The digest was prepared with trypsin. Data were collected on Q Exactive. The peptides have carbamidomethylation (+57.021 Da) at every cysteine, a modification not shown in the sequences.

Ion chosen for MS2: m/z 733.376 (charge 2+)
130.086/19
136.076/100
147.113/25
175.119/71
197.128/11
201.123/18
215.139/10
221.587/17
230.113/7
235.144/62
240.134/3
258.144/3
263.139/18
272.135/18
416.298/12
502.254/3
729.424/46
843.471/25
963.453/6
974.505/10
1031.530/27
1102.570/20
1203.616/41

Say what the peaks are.
175.119: y1 +R
416.298: y3 +LK
729.424: y6 +PTD
843.471: y7 +N
974.505: y8 +M
1031.530: y9 +G
1102.570: y10 +A
1203.616: y11 +T
263.139: b2 +YV
235.144: a2
201.123: int VT
230.113: int TAG
136.076: imm(Y)

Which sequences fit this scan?
YVTAGMNPTDLKR
How sure: firm, 99%